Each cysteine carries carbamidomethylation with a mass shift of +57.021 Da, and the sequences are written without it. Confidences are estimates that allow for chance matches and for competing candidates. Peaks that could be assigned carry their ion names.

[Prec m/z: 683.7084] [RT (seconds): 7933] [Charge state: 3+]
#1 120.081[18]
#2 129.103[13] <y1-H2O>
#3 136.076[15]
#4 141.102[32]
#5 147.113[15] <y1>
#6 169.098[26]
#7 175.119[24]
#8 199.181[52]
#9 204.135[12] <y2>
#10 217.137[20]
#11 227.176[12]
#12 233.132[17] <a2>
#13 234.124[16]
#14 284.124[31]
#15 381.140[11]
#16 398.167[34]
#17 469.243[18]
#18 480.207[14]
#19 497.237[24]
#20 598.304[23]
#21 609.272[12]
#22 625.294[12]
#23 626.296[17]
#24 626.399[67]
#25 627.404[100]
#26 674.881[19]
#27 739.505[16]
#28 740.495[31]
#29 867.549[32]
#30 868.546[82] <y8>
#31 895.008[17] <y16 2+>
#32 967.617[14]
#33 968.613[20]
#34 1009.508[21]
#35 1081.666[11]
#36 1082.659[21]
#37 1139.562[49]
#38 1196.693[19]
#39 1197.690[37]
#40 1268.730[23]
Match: M[+15.9949]LAVDHENVRPDIILLGK - about even

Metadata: Experimental condition: organism: Gallus gallus; fraction: high-pH fraction 7. The proteins underwent trypsin digestion. Peptides were fragmented with HCD and the spectra were recorded on Q Exactive.